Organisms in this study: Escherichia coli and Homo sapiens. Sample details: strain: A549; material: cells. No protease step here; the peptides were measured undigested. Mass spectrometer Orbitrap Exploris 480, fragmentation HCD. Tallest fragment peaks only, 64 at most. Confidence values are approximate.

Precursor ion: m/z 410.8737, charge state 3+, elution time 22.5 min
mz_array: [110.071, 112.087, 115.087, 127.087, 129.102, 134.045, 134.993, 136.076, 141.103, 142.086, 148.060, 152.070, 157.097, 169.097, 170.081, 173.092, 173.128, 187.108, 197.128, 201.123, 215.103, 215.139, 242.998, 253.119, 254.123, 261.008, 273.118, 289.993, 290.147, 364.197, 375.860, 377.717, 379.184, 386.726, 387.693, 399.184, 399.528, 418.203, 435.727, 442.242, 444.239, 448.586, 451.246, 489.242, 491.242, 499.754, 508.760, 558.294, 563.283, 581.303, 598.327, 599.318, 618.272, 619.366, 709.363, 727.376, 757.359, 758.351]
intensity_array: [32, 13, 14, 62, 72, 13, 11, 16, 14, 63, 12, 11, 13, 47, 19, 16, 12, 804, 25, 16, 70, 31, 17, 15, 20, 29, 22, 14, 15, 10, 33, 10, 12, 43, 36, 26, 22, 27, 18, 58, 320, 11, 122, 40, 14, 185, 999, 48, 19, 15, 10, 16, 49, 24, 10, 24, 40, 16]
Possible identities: {"DVELREAQRD": "99%"}
Formula: C49H83N17O20; Monoisotopic mass: 1229.6000 Da; Intensity explained: 70%; Protein: DNA replication licensing factor MCM3 (MCM3, P25205); Residues: 9-18; Taxon: Homo sapiens
Peak annotations:
112.087  Imm-R-NH3
134.045  y1
187.108  a2
215.103  b2
273.118  y2-NH3
290.147  y2
379.184  y6-NH3 2+
387.693  y6 2+
418.203  y3
435.727  y7-NH3 2+
444.239  y7 2+
489.242  y4
499.754  y8-H2O 2+
508.760  y8 2+
558.294  y9 2+
757.359  y6-NH3